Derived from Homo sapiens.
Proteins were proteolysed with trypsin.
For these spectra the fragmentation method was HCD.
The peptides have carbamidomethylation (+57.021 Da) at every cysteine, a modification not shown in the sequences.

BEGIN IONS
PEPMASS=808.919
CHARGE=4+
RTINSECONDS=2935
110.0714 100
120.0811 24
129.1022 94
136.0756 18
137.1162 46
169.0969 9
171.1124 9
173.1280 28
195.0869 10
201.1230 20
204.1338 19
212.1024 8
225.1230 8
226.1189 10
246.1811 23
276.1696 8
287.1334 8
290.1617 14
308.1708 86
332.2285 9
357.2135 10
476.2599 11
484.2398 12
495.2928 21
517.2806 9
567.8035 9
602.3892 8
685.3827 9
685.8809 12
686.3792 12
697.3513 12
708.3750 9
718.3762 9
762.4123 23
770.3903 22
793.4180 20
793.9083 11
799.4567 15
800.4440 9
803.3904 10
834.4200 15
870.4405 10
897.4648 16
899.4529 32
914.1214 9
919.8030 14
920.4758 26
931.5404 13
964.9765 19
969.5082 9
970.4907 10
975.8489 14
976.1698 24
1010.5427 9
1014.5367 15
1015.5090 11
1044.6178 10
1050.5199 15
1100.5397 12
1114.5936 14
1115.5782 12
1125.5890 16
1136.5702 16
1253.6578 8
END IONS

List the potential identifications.
IGHPAPNFKATAVMPDGQFKDISLSDYKGK (confidence 99%)

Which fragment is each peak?
110.0714 = imm. H; 129.1022 = y1-H2O; 308.1708 = b3; 899.4529 = y16²⁺; 173.1280 = IS-CO internal; 120.0811 = imm. F; 495.2928 = y4; 201.1230 = IS internal; 793.4180 = y14²⁺; 964.9765 = y17²⁺; 204.1338 = y2; 136.0756 = imm. Y; 897.4648 = y8; 1125.5890 = y10; 834.4200 = b8; 290.1617 = b3-H2O; 919.8030 = y25³⁺; 1100.5397 = y20²⁺; 697.3513 = y6; 476.2599 = b5; 357.2135 = KDI internal; 195.0869 = GH internal; 169.0969 = PA internal; 718.3762 = b14²⁺; 517.2806 = b10²⁺; 171.1124 = b2; 1010.5427 = y9; 567.8035 = b11²⁺; 332.2285 = y3; 1253.6578 = y11; 276.1696 = FK internal; 212.1024 = PN internal

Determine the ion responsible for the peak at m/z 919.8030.
The peak at m/z 919.8030 is y25³⁺: the last 25 residues (PNFKATAVMPDGQFKDISLSDYKGK), charge 3+.

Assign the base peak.
m/z 110.0714 is labelled imm. H, which refers to the immonium ion of histidine.